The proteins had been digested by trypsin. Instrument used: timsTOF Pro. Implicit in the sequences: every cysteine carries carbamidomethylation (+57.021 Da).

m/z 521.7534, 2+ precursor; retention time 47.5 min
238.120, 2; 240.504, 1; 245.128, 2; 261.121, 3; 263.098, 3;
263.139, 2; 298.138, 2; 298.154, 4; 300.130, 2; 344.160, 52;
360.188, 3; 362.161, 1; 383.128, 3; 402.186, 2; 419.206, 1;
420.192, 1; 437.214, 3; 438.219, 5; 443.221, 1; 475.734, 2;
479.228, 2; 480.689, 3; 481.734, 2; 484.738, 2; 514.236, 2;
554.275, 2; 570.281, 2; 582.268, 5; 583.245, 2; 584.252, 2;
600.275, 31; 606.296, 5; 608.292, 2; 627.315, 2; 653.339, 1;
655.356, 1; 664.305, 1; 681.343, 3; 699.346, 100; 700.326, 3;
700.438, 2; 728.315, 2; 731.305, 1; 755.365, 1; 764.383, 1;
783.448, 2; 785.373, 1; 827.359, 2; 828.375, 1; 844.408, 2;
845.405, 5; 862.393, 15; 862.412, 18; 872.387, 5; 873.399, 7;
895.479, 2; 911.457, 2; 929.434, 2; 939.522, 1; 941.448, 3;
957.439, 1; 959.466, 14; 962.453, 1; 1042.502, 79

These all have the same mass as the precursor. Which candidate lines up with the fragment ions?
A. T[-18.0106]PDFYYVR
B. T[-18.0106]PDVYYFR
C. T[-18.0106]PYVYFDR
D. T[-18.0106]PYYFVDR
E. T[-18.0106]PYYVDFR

T[-18.0106]PYVYFDR, choice C.

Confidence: 0.90
Peak identities: 261.121 -> int(PY); 263.139 -> int(YV); 344.160 -> b3; 419.206 -> y3-H2O; 420.192 -> y3-NH3; 437.214 -> y3; 443.221 -> b4; 582.268 -> y4-H2O; 583.245 -> y4-NH3; 600.275 -> y4; 606.296 -> b5; 681.343 -> y5-H2O; 699.346 -> y5; 844.408 -> y6-H2O; 862.412 -> y6; 941.448 -> y7-H2O; 959.466 -> y7; 1042.502 -> precursor